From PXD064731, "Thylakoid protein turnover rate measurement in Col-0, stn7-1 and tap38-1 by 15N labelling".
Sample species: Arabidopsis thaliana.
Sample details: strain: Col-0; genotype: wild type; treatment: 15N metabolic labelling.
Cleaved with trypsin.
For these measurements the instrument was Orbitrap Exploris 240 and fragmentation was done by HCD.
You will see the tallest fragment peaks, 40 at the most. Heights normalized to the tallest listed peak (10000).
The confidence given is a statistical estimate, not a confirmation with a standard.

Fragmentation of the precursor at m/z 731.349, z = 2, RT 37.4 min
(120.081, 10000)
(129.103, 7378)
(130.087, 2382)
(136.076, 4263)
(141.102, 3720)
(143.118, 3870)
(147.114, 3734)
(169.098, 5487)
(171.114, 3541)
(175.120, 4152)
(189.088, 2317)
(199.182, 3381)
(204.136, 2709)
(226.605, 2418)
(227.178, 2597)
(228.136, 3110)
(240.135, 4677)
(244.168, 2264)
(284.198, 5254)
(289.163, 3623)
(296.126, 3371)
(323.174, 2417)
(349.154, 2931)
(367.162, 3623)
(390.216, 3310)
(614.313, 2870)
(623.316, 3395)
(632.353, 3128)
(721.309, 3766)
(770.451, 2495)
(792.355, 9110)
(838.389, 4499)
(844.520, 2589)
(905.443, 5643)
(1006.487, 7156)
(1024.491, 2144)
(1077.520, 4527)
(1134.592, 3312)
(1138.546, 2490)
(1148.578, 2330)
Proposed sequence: ESPAATIATDDWGK - 99%
Formula: C63H96N16O24 | Monoisotopic mass: 1460.6783 Da | Share of listed intensity explained: 46% | Bond coverage: 10 of 13 | Observed mass: 1460.683 Da | Residues the ladder does not order: E1-S2, T9-D11
Peak labels:
(120.081, 10000) ?
(129.103, 7378) y1-H2O
(130.087, 2382) y1-NH3
(136.076, 4263) ?
(141.102, 3720) ?
(143.118, 3870) ?
(147.114, 3734) y1
(169.098, 5487) ?
(171.114, 3541) ?
(175.120, 4152) ?
(189.088, 2317) a2
(199.182, 3381) ?
(204.136, 2709) y2
(226.605, 2418) ?
(227.178, 2597) ?
(228.136, 3110) ?
(240.135, 4677) int. PAA
(244.168, 2264) ?
(284.198, 5254) ?
(289.163, 3623) ?
(296.126, 3371) b3-H2O
(323.174, 2417) ?
(349.154, 2931) ?
(367.162, 3623) b4-H2O
(390.216, 3310) y3
(614.313, 2870) y12-H2O²⁺
(623.316, 3395) y12²⁺
(632.353, 3128) ?
(721.309, 3766) y6
(770.451, 2495) ?
(792.355, 9110) y7
(838.389, 4499) ?
(844.520, 2589) ?
(905.443, 5643) y8
(1006.487, 7156) y9
(1024.491, 2144) ?
(1077.520, 4527) y10
(1134.592, 3312) ?
(1138.546, 2490) ?
(1148.578, 2330) y11